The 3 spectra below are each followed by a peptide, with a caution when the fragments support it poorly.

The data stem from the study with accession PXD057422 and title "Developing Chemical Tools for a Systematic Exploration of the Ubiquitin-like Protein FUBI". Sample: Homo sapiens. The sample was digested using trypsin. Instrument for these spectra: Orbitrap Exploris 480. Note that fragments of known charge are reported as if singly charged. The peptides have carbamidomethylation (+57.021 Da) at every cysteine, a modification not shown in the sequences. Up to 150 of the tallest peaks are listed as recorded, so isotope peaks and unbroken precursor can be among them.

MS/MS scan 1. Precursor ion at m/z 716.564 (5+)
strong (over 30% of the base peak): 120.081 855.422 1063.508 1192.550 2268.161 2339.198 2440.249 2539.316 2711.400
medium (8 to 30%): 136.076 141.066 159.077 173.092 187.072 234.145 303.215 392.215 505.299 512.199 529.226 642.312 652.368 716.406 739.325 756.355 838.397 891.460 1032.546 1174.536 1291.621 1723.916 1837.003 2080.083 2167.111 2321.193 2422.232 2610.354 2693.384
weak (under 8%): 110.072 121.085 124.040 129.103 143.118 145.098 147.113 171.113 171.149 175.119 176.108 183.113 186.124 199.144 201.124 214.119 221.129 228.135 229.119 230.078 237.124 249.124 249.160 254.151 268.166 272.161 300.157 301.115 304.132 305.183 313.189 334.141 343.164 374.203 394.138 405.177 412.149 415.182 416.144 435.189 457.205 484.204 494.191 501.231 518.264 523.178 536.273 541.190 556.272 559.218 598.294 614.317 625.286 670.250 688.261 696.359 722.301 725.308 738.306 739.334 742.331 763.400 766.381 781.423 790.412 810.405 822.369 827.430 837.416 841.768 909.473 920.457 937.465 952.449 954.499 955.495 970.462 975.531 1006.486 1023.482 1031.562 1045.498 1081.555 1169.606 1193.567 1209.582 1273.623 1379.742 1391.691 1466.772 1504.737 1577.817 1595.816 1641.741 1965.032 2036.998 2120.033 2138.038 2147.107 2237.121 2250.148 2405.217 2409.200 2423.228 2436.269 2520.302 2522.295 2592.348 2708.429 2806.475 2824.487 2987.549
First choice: GEFTGTYITAVTATSNEIKESPLHGTQNTINKR - speculative, 15% / MAEIGEHVAPSEAAN(deam)SLEQAQAAAERLGYPVLVR - speculative, 10%
Assigned peaks under the best match: 110.07 is immonium H | 120.08 is immonium F | 121.09 is immonium F iso1 | 136.08 is immonium Y | 159.08 is a2 | 175.12 is y1 | 187.07 is b2 | 303.22 is y2 | 334.14 is b3 | 435.19 is b4 | 738.31 is b7-H2O | 952.45 is b9-H2O | 970.46 is b9 | 1023.48 is b10-H2O | 1031.56 is y9 | 1169.61 is y21 2+ | 1577.82 is y14-NH3 | 1965.03 is y17 | 2250.15 is y20-NH3 | 2321.19 is y21-NH3 | 2422.23 is y22-NH3 | 2423.23 is y22-NH3 iso1 | 2520.30 is y23-H2O | 2592.35 is y24-NH3 | 2693.38 is y25-NH3 | 2806.48 is y26-NH3

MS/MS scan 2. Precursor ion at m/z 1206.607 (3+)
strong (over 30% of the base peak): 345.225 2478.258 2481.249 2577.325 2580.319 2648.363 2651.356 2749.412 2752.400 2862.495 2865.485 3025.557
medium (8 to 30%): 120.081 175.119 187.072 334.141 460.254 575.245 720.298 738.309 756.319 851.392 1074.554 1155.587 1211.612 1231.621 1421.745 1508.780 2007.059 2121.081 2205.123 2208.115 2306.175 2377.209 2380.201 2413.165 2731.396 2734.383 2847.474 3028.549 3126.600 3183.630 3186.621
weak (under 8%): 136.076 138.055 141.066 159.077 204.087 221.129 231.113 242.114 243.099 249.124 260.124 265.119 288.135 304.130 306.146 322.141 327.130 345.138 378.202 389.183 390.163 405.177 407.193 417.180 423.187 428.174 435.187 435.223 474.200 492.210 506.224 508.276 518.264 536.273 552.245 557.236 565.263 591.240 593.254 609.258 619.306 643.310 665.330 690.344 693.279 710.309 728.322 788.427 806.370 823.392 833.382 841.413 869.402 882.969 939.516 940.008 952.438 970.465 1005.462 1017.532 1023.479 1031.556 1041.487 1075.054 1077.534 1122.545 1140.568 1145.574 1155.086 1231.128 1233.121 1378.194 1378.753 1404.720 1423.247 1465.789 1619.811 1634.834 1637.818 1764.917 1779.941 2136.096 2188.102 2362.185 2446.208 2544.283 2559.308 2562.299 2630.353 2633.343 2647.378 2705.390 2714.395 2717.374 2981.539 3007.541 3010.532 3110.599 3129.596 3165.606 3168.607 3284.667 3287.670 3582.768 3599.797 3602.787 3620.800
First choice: unknown

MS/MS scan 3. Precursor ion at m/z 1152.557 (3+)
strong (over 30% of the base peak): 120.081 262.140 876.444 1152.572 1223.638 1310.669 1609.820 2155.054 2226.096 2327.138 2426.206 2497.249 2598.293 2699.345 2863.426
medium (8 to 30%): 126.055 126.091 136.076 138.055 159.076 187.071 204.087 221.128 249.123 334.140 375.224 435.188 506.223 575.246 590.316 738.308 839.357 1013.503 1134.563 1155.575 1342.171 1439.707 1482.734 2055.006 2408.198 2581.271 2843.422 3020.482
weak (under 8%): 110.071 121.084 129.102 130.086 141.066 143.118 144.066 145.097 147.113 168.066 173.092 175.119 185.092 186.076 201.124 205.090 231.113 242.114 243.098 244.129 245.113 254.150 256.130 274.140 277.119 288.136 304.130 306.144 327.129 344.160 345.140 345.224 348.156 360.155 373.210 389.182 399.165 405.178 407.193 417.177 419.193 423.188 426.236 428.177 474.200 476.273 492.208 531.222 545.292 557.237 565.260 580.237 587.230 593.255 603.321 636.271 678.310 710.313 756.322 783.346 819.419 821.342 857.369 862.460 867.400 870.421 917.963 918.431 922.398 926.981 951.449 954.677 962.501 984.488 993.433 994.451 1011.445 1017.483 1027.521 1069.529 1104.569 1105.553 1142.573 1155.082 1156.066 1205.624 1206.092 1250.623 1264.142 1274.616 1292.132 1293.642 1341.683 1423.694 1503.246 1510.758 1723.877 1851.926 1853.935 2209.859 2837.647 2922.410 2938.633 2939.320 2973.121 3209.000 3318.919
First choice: KNHEEEMLALRGQTGGDVNVEM(ox)DAAPGVDLSR with an M+1 precursor - speculative, 20% / LVANDSQLTPLEEWSNNRGPVEVADNMELSK - speculative, 10% / KNHEEEMLALRGQTGGDVNVEMDAAP(ox)GVDLSR with an M+1 precursor - speculative, 5%
Assigned peaks under the best match: 110.07 is immonium H | 175.12 is y1 | 506.22 is b8 2+ | 565.26 is y11-H2O 2+ | 819.42 is b14 2+ | 876.44 is b16 2+ | 951.45 is y19-NH3 2+ | 993.43 is b8-H2O | 994.45 is b8-NH3 | 1011.45 is b8 | 2426.21 is y24-H2O